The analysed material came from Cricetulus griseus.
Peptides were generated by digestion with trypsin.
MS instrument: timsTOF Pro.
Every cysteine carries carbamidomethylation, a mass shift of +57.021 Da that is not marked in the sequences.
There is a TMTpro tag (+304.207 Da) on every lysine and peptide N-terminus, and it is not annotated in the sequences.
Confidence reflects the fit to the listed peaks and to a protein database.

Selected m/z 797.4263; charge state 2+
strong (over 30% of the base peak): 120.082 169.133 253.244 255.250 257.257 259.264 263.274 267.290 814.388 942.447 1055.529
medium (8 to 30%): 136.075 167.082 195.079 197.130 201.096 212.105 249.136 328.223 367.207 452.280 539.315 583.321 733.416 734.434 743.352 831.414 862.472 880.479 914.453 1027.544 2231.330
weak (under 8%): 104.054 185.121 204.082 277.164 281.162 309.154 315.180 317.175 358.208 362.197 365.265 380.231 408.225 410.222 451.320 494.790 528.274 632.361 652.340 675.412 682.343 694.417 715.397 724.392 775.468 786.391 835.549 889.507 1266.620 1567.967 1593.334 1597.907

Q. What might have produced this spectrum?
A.
1) FMCAQLPNPVL (99%)

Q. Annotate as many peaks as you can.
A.
Imm-M	104.05
Imm-F	120.08
int(PNP)	309.15
y(3)+	328.22
int(PNPV)	408.23
b(1)+	452.28
y(5)+	539.32
b(2)+	583.32
b(3)+	743.35
a(4)+	786.39
b(4)+	814.39
a(5)+	914.45
b(5)+	942.45
b(6)+	1055.53
b(8)+	1266.62

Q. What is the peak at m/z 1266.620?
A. m/z 1266.620 = b(8)+; the first 8 residues (FMCAQLPN), charge 1+.

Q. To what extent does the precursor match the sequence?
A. A theoretical m/z of 797.4262 puts the error at +0.1 ppm.

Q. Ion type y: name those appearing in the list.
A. y3 and y5.